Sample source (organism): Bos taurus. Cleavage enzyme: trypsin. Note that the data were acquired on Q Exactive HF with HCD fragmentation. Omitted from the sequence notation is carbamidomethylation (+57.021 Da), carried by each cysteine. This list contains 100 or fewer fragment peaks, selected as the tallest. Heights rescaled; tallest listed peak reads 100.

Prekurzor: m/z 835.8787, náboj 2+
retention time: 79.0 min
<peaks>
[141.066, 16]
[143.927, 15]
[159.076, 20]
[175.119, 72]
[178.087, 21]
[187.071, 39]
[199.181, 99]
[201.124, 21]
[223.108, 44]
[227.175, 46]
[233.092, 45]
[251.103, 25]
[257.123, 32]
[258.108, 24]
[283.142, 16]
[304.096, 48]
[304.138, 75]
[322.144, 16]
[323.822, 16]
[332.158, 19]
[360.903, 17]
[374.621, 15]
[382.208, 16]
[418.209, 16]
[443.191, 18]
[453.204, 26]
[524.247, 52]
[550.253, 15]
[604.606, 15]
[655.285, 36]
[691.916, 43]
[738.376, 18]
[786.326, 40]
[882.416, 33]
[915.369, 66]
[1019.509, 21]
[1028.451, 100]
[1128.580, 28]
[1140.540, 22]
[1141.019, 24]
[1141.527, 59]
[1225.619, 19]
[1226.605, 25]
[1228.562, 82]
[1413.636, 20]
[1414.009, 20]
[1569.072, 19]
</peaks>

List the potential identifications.
1) GEAGQSLLEMMAYDR, 99%

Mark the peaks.
159.076 [a2] | 175.119 [y1] | 187.071 [b2] | 199.181 [internal-LL-CO] | 201.124 [internal-SL] | 227.175 [internal-LL] | 257.123 [internal-AGQ] | 258.108 [b3] | 443.191 [b5] | 453.204 [y3] | 524.247 [y4] | 655.285 [y5] | 738.376 [b8-H2O] | 786.326 [y6] | 915.369 [y7] | 1028.451 [y8] | 1141.527 [y9] | 1228.562 [y10] | 1413.636 [y12]

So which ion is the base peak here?
mz=1028.451; ion=y8; description=the last 8 residues (LEMMAYDR), charge 1+

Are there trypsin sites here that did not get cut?
No missed cleavages.

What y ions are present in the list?
y1, y3, y4, y5, y6, y7, y8, y9, y10 and y12.